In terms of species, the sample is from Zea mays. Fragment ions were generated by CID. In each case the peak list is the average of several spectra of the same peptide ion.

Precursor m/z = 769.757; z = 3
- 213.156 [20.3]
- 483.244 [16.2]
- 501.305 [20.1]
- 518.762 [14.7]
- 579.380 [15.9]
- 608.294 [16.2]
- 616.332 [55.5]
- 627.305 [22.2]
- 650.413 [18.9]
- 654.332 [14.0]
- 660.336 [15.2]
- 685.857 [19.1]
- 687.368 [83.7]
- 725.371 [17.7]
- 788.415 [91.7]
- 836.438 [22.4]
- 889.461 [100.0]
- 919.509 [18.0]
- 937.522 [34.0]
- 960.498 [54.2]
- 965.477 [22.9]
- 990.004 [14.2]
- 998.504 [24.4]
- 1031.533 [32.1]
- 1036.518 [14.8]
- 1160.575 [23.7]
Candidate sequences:
#1 VLVPVAAGTEPIEAATTADVLNR: 99%
Molecular formula: C101H171N27O34; Calculated mass: 2306.2482 Da
Fragment ions: {"y4+": 501.31, "y5+ +D": 616.33, "y6+ +A": 687.37, "y7+ +T": 788.42, "y8+ +T": 889.46, "y9+ +A": 960.50, "y10+ +A": 1031.53, "y11+ +E": 1160.58, "y13++ +PI": 685.86, "y20++": 998.50, "b2+ +VL": 213.16, "b6+": 579.38, "b7+ +A": 650.41, "b10+ +GTE": 937.52, "b10-H2O+": 919.51}